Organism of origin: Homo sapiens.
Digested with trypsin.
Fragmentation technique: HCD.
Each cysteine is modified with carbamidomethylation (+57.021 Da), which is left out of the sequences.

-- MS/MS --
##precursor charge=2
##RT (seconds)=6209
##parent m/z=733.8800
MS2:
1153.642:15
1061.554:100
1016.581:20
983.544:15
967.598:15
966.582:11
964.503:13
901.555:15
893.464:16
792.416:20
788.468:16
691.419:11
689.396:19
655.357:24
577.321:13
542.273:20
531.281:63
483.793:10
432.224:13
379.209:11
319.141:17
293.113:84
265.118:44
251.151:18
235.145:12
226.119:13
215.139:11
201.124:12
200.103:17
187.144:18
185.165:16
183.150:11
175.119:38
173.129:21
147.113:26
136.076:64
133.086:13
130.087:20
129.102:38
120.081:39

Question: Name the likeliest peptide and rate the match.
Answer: YEIPATHLYFGR (0.90)

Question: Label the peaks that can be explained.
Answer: imm. F at 120.081; imm. Y at 136.076; y1+ at 175.119; int HL at 251.151; a2+ at 265.118; b2+ at 293.113; y3+ at 379.209; y9++ at 531.281; y4+ at 542.273; y5+ at 655.357; y6+ at 792.416; y7+ at 893.464; y8+ at 964.503; y9+ at 1061.554

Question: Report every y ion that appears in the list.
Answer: y1, y3, y4, y5, y6, y7, y8 and y9.

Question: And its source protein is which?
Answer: F-box/LRR-repeat protein 3 (FBXL3, Q9UKT7), residues 306 to 317.

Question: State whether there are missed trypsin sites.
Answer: Missed sites: 0.